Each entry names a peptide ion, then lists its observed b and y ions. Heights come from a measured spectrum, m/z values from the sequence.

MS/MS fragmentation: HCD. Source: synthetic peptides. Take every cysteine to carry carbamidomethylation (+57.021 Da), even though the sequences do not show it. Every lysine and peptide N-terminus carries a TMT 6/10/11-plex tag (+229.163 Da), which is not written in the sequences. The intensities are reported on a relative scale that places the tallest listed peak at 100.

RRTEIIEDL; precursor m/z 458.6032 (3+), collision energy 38
621.854 63.0 b8^2+
564.340 62.0 b7^2+
499.819 28.0 b6^2+
443.277 67.0 b5^2+
386.735 100.0 b4^2+
271.690 4.0 b2^2+
247.129 20.0 y2
132.102 68.0 y1

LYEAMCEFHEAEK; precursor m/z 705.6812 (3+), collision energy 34
1278.599 2.0 y8
1273.579 17.0 b8
1126.511 27.0 b7
997.468 8.0 b6
989.525 5.0 y6
886.895 4.0 y12^2+
870.384 2.0 b12^2+
842.457 20.0 y5
837.438 18.0 b5
805.863 5.0 b11^2+
770.344 14.0 b10^2+
740.842 2.0 y10^2+
706.397 51.0 b4
705.398 100.0 y4
639.803 1.0 y8^2+
635.360 11.0 b3
576.355 44.0 y3
506.318 7.0 b2
505.318 14.0 y2
495.266 5.0 y6^2+
421.732 22.0 y5^2+
376.276 18.0 y1
343.254 7.0 b1

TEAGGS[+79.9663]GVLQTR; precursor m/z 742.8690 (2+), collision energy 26
1081.513 8.0 b9
1025.478 5.0 y10
968.429 14.0 b8
673.399 100.0 y6
645.341 13.0 b5
588.319 14.0 b4
531.298 26.0 b3
517.309 43.0 y4
460.260 59.0 b2
404.225 26.0 y3
331.218 42.0 b1
276.167 23.0 y2
175.119 70.0 y1

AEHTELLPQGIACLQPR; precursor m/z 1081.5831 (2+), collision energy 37
1732.916 10.0 y15
1595.857 17.0 y14
1494.810 17.0 y13
1365.767 26.0 y12
1305.700 3.0 b10
1252.683 24.0 y11
1139.599 100.0 y10
1042.546 6.0 y9
1023.567 41.0 b7
914.488 15.0 y8
910.483 63.0 b6
857.466 3.0 y7
797.399 98.0 b5
744.382 11.0 y6
673.345 10.0 y5
668.357 28.0 b4
653.354 5.0 b10^2+
567.309 52.0 b3
560.814 2.0 b8^2+
513.314 8.0 y4
430.250 99.0 b2
400.230 7.0 y3
301.207 53.0 b1
272.172 31.0 y2
175.119 13.0 y1

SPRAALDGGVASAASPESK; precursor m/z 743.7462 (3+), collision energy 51
1153.653 3.0 b10
1054.584 20.0 b9
997.563 4.0 b8
940.541 31.0 b7
847.472 3.0 y6
825.514 5.0 b6
776.435 11.0 y5
712.430 7.0 b5
689.403 48.0 y4
656.365 11.0 b12^2+
641.393 4.0 b4
612.849 23.0 b11^2+
592.350 47.0 y3
577.330 40.0 b10^2+
570.356 10.0 b3
527.796 73.0 b9^2+
499.285 13.0 b8^2+
470.774 100.0 b7^2+
463.308 100.0 y2
376.276 47.0 y1
356.719 9.0 b5^2+
321.200 6.0 b4^2+
317.202 67.0 b1
285.682 22.0 b3^2+

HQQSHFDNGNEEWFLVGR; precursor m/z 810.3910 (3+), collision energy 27
1582.729 14.0 y13
1435.660 16.0 y12
1320.633 25.0 y11
1206.590 18.0 y10
1149.569 13.0 y9
1035.526 21.0 y8
993.440 15.0 b14^2+
919.906 25.0 b13^2+
906.483 29.0 y7
860.397 16.0 y14^2+
847.437 22.0 b5
826.866 54.0 b12^2+
777.441 43.0 y6
762.345 43.0 b11^2+
710.378 43.0 b4
697.824 41.0 b10^2+
640.802 41.0 b9^2+
623.346 29.0 b3
612.291 60.0 b8^2+
591.361 23.0 y5
555.270 100.0 b7^2+
497.756 43.0 b6^2+
495.288 12.0 b2
444.293 24.0 y4
424.222 100.0 b5^2+
367.229 7.0 b1
355.693 9.0 b4^2+
331.209 24.0 y3
232.140 50.0 y2
175.119 21.0 y1

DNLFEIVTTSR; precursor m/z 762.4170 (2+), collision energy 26
1179.637 50.0 y10
1060.588 50.0 b7
961.519 50.0 b6
848.435 100.0 b5
676.399 50.0 y6
572.324 50.0 b3
345.197 100.0 b1

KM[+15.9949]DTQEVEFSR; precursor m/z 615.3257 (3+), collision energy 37
1110.506 11.1 y9
995.479 100.0 y8
894.432 44.4 y7
766.373 22.2 y6
718.379 44.4 b8^2+
653.857 22.2 b7^2+
637.330 44.4 y5
604.323 55.6 b6^2+
539.802 11.1 b5^2+
538.262 22.2 y4
425.249 44.4 b3^2+
409.219 66.7 y3
294.218 22.2 b1^2+
175.119 77.8 y1

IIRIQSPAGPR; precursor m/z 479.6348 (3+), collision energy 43
940.614 2.2 b6
853.582 2.2 b5
825.458 28.1 y8
725.523 4.5 b4
712.374 34.8 y7
612.439 3.4 b3
584.315 56.2 y6
583.366 59.6 b9^2+
554.856 38.2 b8^2+
547.825 16.9 y10^2+
519.337 16.9 b7^2+
497.283 100.0 y5
491.283 5.6 y9^2+
470.811 49.4 b6^2+
456.338 44.9 b2
427.295 19.1 b5^2+
400.230 40.5 y4
363.265 4.5 b4^2+
343.254 93.3 b1
329.193 28.1 y3
306.723 32.6 b3^2+
272.172 13.5 y2
249.145 24.7 y5^2+
175.119 65.2 y1

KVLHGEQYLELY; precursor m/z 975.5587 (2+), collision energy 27
1413.825 1.0 b8
1250.762 2.0 b7
1151.537 2.0 y9
1122.703 4.0 b6
993.661 1.0 b5
936.639 8.0 b4
885.022 42.0 b11^2+
828.480 100.0 b10^2+
799.581 7.0 b3
763.958 43.0 b9^2+
707.416 41.0 b8^2+
686.497 5.0 b2
625.885 24.0 b7^2+
587.428 4.0 b1
561.855 9.0 b6^2+
295.165 2.0 y2
182.081 2.0 y1

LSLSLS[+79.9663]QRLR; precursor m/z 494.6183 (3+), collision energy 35
743.486 7.0 b5
630.402 76.0 b4
572.363 71.0 y4
543.370 81.0 b3
430.286 100.0 b2
343.254 25.0 b1
288.203 23.0 y2
286.685 61.0 y4^2+
222.656 9.0 y3^2+
175.119 81.0 y1

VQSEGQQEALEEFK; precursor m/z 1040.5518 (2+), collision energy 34
1751.865 12.0 y13
1704.828 8.0 b13
1623.806 18.0 y12
1557.759 22.0 b12
1536.774 11.0 y11
1428.717 31.0 b11
1407.732 37.0 y10
1350.710 8.0 y9
1299.674 28.0 b10
1222.652 24.0 y8
1186.590 45.0 b9
1115.553 54.0 b8
1094.593 29.0 y7
986.510 45.0 b7
965.551 66.0 y6
894.513 43.0 y5
876.436 4.0 y13^2+
858.452 45.0 b6
781.429 56.0 y4
730.393 23.0 b5
673.372 76.0 b4
652.387 68.0 y3
544.329 34.0 b3
523.344 98.0 y2
457.297 87.0 b2
376.276 90.0 y1
329.239 100.0 b1

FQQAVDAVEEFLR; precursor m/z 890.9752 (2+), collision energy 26
1606.831 14.0 b12
1493.747 7.0 b11
1404.712 23.0 y12
1346.679 21.0 b10
1276.653 14.0 y11
1217.636 21.0 b9
1148.595 17.0 y10
1088.594 17.0 b8
1077.557 13.0 y9
989.525 12.0 b7
978.489 17.0 y8
918.488 100.0 b6
863.462 100.0 y7
803.461 19.0 b5
792.425 5.0 y6
704.393 16.0 b4
693.357 6.0 y5
633.356 18.0 b3
564.314 27.0 y4
505.297 23.0 b2
435.271 22.0 y3
377.239 31.0 b1
288.203 2.0 y2
175.119 25.0 y1